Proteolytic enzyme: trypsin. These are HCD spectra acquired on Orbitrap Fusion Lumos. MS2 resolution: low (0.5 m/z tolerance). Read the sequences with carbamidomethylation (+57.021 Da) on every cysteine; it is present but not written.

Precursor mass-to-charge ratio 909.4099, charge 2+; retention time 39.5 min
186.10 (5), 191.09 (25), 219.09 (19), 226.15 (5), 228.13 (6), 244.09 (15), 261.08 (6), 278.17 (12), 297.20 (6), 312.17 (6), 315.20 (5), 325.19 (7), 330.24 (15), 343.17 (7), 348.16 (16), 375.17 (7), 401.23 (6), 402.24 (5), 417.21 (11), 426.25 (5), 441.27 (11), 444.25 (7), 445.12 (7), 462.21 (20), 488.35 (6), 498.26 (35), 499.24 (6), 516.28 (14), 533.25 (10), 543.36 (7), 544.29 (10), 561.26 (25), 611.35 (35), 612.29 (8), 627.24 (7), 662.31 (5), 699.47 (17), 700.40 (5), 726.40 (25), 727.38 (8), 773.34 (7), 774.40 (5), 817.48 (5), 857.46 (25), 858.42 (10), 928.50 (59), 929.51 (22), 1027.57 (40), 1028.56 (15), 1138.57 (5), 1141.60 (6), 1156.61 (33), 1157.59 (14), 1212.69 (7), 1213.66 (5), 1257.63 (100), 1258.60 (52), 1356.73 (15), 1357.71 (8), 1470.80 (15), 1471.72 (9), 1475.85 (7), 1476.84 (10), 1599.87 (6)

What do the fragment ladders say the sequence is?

Neutral precursor mass: 1816.805 Da, from m/z 909.4099 at charge 2+.

y series, C-terminal residue first, counted from water plus a proton (19.018):
y2 278.17: +259.15 = a gap consistent with C(+57.02) + V, or K/Q + M
y3 441.27: +163.10 = Y
y4 498.26: +56.99 = G
y5 611.35: +113.09 = L/I
y6 726.40: +115.05 = D
y7 857.46: +131.06 = M
y8 928.50: +71.04 = A
y9 1027.57: +99.07 = V
y10 1156.61: +129.04 = E
y11 1257.63: +101.02 = T
y12 1356.73: +99.10 = V
y13 1470.80: +114.07 = N
y14 1599.87: +129.07 = E
What is left from the last y ion to MH+: 217.94 = a gap consistent with A + F, or A + M(+15.99), or M + S

b ions, from the N-terminus, starting at a proton (1.007):
b2 219.09: +218.08 = a gap consistent with A + F, or A + M(+15.99), or M + S
b3 348.16: +129.07 = E
b4 462.21: +114.05 = N
b5 561.26: +99.05 = V
b6 662.31: +101.05 = T

Sequence with mass gaps: (218.08 Da)ENVTEVAMDLGY(259.15 Da). Mass does not tell L from I, so L stands for either.

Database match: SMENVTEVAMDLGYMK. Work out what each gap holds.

218.08 Da is SM, whose residues add up to 218.073.
259.15 Da is MK, whose residues add up to 259.135.
Calculated mass 1816.805 Da; observed 1816.805 Da.

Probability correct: 0.99
Identified fragments:
m/z 191.09: a2
m/z 219.09: b2
m/z 261.08: y2-NH3
m/z 278.17: y2
m/z 330.24: b3-H2O
m/z 348.16: b3
m/z 441.27: y3
m/z 444.25: b4-H2O
m/z 462.21: b4
m/z 498.26: y4
m/z 499.24: y4+i
m/z 533.25: a5
m/z 543.36: b5-H2O
m/z 544.29: b5-NH3
m/z 561.26: b5
m/z 611.35: y5
m/z 612.29: y5+i
m/z 662.31: b6
m/z 726.40: y6
m/z 727.38: y6+i
m/z 773.34: b7-H2O
m/z 857.46: y7
m/z 858.42: y7+i
m/z 928.50: y8
m/z 929.51: y8+i
m/z 1027.57: y9
m/z 1028.56: y9+i
m/z 1138.57: y10-H2O
m/z 1156.61: y10
m/z 1157.59: y10+i
m/z 1257.63: y11
m/z 1258.60: y11+i
m/z 1356.73: y12
m/z 1357.71: y12+i
m/z 1470.80: y13
m/z 1471.72: y13+i
m/z 1599.87: y14